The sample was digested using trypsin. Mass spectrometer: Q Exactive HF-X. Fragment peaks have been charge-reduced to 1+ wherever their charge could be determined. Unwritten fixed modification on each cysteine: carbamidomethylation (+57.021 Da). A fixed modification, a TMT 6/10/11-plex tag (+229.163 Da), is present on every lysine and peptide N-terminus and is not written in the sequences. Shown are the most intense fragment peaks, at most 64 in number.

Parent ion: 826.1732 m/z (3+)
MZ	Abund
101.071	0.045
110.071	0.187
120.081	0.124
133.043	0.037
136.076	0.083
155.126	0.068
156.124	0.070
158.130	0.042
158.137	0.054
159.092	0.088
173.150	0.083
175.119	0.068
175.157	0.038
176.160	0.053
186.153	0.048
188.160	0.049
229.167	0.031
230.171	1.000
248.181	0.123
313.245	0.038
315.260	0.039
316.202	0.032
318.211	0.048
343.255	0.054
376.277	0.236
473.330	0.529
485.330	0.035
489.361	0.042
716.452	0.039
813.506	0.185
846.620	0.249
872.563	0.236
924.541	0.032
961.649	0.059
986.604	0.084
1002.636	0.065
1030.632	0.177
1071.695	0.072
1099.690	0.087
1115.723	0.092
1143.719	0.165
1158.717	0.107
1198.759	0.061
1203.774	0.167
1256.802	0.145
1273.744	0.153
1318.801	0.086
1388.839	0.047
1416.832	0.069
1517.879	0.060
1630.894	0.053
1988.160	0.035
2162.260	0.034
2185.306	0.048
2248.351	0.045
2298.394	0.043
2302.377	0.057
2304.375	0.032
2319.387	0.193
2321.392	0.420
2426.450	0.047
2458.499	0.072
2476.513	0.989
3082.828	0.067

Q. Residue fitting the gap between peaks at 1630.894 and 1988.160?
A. Difference 357.266, in line with lysine (K) with a TMT 6/10/11-plex tag (residue mass 357.258).

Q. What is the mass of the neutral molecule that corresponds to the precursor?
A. 2475.498 Da, obtained as 3 × (m/z − 1.00728).

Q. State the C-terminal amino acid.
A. Lysine, symbol K.

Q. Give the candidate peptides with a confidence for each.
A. LEKTIDDLEDKLK
Est. probability: 0.99
Other contenders: none found

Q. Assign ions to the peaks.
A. 230.171 = tag ion, 315.260 = a1, 343.255 = b1, 376.277 = y1, 489.361 = y2, 846.620 = y3, 961.649 = y4, 1158.717 = b6, 1203.774 = y6, 1273.744 = b7, 1318.801 = y7, 1630.894 = b10, 1988.160 = b11, 2476.513 = parent

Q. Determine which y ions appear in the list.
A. y1, y2, y3, y4, y6 and y7.

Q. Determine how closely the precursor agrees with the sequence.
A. Expected m/z 826.1730; deviation +0.3 ppm.

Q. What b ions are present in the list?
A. b1, b6, b7, b10 and b11.

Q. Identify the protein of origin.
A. Isoform 2 of Tropomyosin alpha-3 chain (TPM3, P06753-2), residues 213 to 225.